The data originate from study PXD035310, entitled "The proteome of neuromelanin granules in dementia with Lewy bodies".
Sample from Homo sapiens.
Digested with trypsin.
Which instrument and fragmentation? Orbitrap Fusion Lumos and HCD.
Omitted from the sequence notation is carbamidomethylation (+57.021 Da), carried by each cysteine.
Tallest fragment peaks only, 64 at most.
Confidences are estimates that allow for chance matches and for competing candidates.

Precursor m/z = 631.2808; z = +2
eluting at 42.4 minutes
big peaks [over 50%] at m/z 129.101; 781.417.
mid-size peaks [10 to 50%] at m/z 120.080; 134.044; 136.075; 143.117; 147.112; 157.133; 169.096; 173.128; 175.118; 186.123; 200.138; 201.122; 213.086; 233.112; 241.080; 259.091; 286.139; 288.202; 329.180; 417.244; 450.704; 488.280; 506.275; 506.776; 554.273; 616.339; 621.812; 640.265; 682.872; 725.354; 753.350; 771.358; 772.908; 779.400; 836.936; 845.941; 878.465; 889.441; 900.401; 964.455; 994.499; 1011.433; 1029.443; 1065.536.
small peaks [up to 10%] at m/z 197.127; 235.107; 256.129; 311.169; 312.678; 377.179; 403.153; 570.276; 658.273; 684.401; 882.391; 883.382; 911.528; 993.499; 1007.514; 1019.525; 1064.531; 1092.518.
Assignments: no assignments
Proposed sequence: unknown